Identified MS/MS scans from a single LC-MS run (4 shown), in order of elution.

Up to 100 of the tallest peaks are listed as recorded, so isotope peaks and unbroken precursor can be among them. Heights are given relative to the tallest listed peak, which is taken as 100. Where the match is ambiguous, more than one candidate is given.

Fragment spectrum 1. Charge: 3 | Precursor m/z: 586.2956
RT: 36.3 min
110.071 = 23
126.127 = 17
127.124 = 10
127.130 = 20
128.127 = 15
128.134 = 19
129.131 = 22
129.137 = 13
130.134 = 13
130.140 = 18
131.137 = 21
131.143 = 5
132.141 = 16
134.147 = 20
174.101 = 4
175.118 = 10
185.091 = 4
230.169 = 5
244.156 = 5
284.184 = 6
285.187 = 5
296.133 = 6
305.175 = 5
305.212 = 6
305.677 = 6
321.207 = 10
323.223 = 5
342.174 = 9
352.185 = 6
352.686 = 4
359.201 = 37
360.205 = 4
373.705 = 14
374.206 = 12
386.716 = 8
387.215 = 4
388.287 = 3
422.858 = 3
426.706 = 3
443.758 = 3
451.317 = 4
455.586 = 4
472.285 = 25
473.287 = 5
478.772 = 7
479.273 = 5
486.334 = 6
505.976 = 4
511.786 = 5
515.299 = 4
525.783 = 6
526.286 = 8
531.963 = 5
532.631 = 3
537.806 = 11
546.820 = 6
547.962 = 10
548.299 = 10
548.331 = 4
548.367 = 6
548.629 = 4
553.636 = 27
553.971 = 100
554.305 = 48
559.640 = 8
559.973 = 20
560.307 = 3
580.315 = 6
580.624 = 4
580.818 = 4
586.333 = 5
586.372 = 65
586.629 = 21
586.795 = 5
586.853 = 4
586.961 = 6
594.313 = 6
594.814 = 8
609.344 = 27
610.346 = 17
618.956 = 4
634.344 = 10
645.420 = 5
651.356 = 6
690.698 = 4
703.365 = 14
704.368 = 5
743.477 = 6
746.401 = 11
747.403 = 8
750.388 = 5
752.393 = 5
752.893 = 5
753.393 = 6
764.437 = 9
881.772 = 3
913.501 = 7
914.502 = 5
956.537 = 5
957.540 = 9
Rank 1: (tmtpro)-SQNS(ph)PIHHIPSR, probability 0.99
PTMs: a TMTpro tag on the N-terminus and phosphorylation on S4 | Molecular formula: C66[13C]7H119N22[15N]2O24P | Calculated mass: 1755.8742 Da | Error: -5.3 ppm | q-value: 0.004
Marked peaks: 110.071 is immonium H, 126.127 is tag reporter, 127.124 is tag reporter, 127.130 is tag reporter, 128.127 is tag reporter, 128.134 is tag reporter, 129.131 is tag reporter, 129.137 is tag reporter, 130.134 is tag reporter, 130.140 is tag reporter, 131.137 is tag reporter, 131.143 is tag reporter, 132.141 is tag reporter, 134.147 is tag reporter, 175.118 is y1, 305.175 is y5++, 305.212 is whole tag, 342.174 is y3-NH3, 359.201 is y3, 360.205 is y3 M+1, 373.705 is y6++, 374.206 is y6++ M+1, 472.285 is y4, 473.287 is y4 M+1, 478.772 is y8++, 479.273 is y8++ M+1, 525.783 is b7-H3PO4++, 553.636 is p-H3PO4+++, 580.624 is p-NH3+++, 594.313 is b8-H3PO4++, 609.344 is y5, 610.346 is y5 M+1, 634.344 is b3, 703.365 is b4-H3PO4, 704.368 is b4-H3PO4 M+1, 746.401 is y6, 747.403 is y6 M+1, 913.501 is b6-H3PO4, 914.502 is b6-H3PO4 M+1, 956.537 is y8

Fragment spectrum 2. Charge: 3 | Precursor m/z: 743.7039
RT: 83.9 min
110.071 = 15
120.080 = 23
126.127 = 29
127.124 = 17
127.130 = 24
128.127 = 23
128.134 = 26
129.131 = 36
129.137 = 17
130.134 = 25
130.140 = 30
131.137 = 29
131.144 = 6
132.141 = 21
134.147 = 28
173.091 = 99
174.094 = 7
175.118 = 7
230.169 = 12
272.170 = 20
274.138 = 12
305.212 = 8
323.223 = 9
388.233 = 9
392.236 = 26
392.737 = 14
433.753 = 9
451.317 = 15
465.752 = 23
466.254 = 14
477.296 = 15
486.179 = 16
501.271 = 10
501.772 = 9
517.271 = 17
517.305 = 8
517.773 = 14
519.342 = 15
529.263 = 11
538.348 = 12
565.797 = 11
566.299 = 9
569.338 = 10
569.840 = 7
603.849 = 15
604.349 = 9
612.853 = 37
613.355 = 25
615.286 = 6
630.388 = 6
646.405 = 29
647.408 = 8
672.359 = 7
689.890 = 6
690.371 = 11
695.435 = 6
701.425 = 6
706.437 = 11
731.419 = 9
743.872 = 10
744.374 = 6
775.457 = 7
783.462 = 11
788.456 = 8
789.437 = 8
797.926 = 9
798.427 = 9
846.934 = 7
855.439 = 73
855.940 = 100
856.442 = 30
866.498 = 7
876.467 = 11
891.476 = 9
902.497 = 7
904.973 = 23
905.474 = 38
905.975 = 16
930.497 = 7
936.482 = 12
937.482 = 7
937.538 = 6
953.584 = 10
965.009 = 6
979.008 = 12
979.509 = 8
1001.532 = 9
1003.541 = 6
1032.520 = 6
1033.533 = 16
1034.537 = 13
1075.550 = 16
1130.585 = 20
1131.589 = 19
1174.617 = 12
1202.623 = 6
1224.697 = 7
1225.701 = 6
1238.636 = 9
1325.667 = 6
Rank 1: (tmtpro)-LLDHM(ox)APPPVAEQAS(ph)PR, probability 0.85
PTMs: a TMTpro tag on the N-terminus, oxidation on M5 and phosphorylation on S15 | Molecular formula: C88[13C]7H155N24[15N]2O31PS | Calculated mass: 2228.0985 Da | Error: -3.9 ppm | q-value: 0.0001
Marked peaks: 110.071 is immonium H, 126.127 is tag reporter, 127.124 is tag reporter, 127.130 is tag reporter, 128.127 is tag reporter, 128.134 is tag reporter, 129.131 is tag reporter, 129.137 is tag reporter, 130.134 is tag reporter, 130.140 is tag reporter, 131.137 is tag reporter, 131.144 is tag reporter, 132.141 is tag reporter, 134.147 is tag reporter, 175.118 is y1, 272.170 is y2, 305.212 is whole tag, 392.236 is b4++, 392.737 is b4++ M+1, 465.752 is b5++, 466.254 is b5++ M+1, 501.271 is b6++, 501.772 is b6++ M+1, 517.271 is y10-H3PO4++, 517.773 is y10-H3PO4++ M+1, 565.797 is y11-H3PO4++, 566.299 is y11-H3PO4++ M+1, 646.405 is b3, 647.408 is b3 M+1, 783.462 is b4, 866.498 is b5-CH4SO, 902.497 is a5, 930.497 is b5, 936.482 is y9-H3PO4, 937.482 is y9-H3PO4 M+1, 937.538 is b6-CH4SO, 979.008 is b16-H3PO4++, 979.509 is b16-H3PO4++ M+1, 1001.532 is b6, 1033.533 is y10-H3PO4, 1034.537 is y10-H3PO4 M+1, 1130.585 is y11-H3PO4, 1131.589 is y11-H3PO4 M+1

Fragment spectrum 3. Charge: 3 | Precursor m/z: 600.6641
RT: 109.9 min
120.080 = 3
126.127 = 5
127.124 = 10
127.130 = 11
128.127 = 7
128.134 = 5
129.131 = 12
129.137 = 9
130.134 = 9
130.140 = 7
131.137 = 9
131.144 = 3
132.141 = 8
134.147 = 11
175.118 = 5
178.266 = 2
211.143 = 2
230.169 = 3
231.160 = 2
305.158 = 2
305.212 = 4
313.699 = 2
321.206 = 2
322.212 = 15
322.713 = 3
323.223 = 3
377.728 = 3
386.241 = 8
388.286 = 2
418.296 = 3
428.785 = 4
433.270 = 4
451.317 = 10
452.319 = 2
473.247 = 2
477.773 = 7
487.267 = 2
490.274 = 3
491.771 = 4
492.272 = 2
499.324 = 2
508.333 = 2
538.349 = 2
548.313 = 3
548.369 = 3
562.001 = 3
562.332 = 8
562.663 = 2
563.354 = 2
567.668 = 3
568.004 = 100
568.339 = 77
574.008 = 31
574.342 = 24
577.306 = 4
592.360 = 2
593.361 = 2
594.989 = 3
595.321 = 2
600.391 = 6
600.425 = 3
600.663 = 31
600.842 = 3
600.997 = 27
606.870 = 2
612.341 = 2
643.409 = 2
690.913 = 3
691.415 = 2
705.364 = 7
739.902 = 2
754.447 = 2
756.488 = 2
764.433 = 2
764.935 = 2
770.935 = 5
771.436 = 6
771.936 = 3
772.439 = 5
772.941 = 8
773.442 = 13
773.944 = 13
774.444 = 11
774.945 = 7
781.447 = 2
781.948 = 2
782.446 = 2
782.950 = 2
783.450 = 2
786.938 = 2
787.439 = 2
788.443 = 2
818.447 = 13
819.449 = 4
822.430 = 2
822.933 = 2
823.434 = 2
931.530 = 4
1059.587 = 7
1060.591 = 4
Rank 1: (tmtpro)-RVT(ph)QILQSPAFR, probability 0.99
PTMs: a TMTpro tag on the N-terminus and phosphorylation on T3 | Molecular formula: C71[13C]7H132N21[15N]2O23P | Calculated mass: 1798.9780 Da | Error: -4.2 ppm | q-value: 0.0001
Marked peaks: 120.080 is immonium F, 126.127 is tag reporter, 127.124 is tag reporter, 127.130 is tag reporter, 128.127 is tag reporter, 128.134 is tag reporter, 129.131 is tag reporter, 129.137 is tag reporter, 130.134 is tag reporter, 130.140 is tag reporter, 131.137 is tag reporter, 131.144 is tag reporter, 132.141 is tag reporter, 134.147 is tag reporter, 175.118 is y1, 231.160 is b1++, 305.158 is y2-NH3, 305.212 is whole tag, 322.212 is b3-H3PO4++, 322.713 is b3-H3PO4++ M+1, 386.241 is b4-H3PO4++, 473.247 is y4-NH3, 490.274 is y4, 491.771 is b5++, 492.272 is b5++ M+1, 499.324 is b6-H3PO4++, 548.313 is b6++, 563.354 is b7-H3PO4++, 568.004 is p-H3PO4+++, 568.339 is p-H3PO4+++ M+1, 577.306 is y5, 594.989 is p-NH3+++, 595.321 is p-NH3+++ M+1, 600.663 is p+++, 600.997 is p+++ M+1, 606.870 is b8-H3PO4++, 612.341 is b7++, 690.913 is b10-H3PO4++, 691.415 is b10-H3PO4++ M+1, 705.364 is y6, 739.902 is b10++, 818.447 is y7, 819.449 is y7 M+1, 931.530 is y8, 1059.587 is y9, 1060.591 is y9 M+1

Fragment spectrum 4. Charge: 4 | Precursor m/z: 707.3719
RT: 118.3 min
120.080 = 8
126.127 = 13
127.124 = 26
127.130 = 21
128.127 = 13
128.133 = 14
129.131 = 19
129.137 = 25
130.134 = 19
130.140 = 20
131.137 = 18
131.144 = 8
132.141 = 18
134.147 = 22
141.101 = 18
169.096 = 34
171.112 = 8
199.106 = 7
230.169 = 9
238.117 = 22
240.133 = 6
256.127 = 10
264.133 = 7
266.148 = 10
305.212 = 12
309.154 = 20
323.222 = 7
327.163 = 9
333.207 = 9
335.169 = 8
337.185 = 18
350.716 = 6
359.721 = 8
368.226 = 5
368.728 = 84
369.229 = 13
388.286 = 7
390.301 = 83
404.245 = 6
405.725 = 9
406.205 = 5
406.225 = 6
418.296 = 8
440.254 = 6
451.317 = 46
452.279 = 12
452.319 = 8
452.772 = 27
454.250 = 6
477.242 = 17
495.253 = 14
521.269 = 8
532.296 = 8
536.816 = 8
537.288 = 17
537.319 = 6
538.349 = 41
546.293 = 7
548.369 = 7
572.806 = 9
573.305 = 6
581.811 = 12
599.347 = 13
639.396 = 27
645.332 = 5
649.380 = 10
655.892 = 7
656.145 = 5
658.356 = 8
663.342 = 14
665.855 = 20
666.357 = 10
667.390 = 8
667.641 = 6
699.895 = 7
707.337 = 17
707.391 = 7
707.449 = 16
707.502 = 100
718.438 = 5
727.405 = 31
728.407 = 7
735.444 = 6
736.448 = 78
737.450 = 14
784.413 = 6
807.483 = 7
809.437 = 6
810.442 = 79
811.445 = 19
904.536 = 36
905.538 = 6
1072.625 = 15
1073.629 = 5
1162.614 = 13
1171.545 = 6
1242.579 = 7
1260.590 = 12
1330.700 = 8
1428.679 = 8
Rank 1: (tmtpro)-FFQT(ph)PPSAPAPASAPAPAPTSK(tmtpro), probability 0.99
PTMs: a TMTpro tag on the N-terminus, phosphorylation on T4 and a TMTpro tag on K22 | Molecular formula: C115[13C]14H199N26[15N]4O38P | Calculated mass: 2825.4650 Da | Error: -2.3 ppm | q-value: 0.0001
Marked peaks: 120.080 is immonium F, 126.127 is tag reporter, 127.124 is tag reporter, 127.130 is tag reporter, 128.127 is tag reporter, 128.133 is tag reporter, 129.131 is tag reporter, 129.137 is tag reporter, 130.134 is tag reporter, 130.140 is tag reporter, 131.137 is tag reporter, 131.144 is tag reporter, 132.141 is tag reporter, 134.147 is tag reporter, 141.101 is internal-AP-CO, 169.096 is internal-AP, 171.112 is internal-PT-CO, 199.106 is internal-PT, 238.117 is internal-PSA-H2O, 240.133 is internal-APA, 256.127 is internal-PSA, 266.148 is internal-PAP, 305.212 is whole tag, 327.163 is internal-SAPA, 337.185 is internal-APAP, 359.721 is y4-H2O++, 368.728 is y4++, 369.229 is y4++ M+1, 404.245 is y5++, 451.317 is y1, 452.279 is b1, 452.319 is y1 M+1, 452.772 is y6++, 495.253 is internal-PAPASA, 521.269 is internal-PPSAPA, 536.816 is y8++, 537.319 is y8++ M+1, 538.349 is y2, 599.347 is b2, 639.396 is y3, 699.895 is y12++, 718.438 is y4-H2O, 727.405 is b3, 728.407 is b3 M+1, 736.448 is y4, 737.450 is y4 M+1, 807.483 is y5, 810.442 is b4-H3PO4, 811.445 is b4-H3PO4 M+1, 904.536 is y6, 905.538 is y6 M+1, 1072.625 is y8, 1073.629 is y8 M+1, 1162.614 is b8-H3PO4, 1171.545 is b7-H2O, 1242.579 is b8-H2O, 1260.590 is b8, 1330.700 is b10-H3PO4, 1428.679 is b10

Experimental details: Phosphoproteomics runs (pSer/pThr/pTyr) of TMT-labelled multiplexed samples, acquired in several TMT batches, each fractionated before LC-MS. TMT-labelled peptides enriched for phosphopeptides (pS/pT/pY), fractionated, analysed by LC-MS with a 180 min gradient. Sample conditions: fraction: 7. The protease used was trypsin. MS2 fragmentation method: HCD.